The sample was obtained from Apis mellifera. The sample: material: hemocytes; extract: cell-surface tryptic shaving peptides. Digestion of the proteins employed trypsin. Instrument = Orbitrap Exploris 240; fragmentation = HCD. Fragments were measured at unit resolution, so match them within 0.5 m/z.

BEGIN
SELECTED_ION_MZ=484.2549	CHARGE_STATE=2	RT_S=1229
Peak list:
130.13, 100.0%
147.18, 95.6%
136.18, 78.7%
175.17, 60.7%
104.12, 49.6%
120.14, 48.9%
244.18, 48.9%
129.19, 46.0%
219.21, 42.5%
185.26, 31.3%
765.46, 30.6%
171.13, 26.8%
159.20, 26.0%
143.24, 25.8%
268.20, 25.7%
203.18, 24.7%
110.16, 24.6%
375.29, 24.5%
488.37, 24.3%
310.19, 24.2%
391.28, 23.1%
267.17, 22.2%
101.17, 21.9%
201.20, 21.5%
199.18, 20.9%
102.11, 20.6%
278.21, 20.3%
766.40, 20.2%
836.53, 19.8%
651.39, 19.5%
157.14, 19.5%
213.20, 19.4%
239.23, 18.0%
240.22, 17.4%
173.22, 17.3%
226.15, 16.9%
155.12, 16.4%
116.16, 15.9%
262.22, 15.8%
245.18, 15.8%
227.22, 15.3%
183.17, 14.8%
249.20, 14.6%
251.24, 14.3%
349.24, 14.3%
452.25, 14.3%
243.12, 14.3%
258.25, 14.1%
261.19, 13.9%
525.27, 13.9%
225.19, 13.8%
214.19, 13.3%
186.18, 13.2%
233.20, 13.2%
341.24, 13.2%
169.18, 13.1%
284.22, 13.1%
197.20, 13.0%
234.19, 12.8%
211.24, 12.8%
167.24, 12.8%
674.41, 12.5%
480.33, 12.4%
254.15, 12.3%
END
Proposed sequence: MANYLLSR (0.99)
Molecular formula: C42H70N12O12S; Calculated monoisotopic mass: 966.4957 Da; Error: -0.5 ppm; Species: Apis mellifera; Stretches of unproven order: S7-R8
Annotation: 262.22 y2, 375.29 y3, 488.37 y4, 651.39 y5, 765.46 y6, 836.53 y7, 203.18 b2, 480.33 b4, 157.14 y1-H2O, 175.17 y1 or a2, 136.18 imm(Y)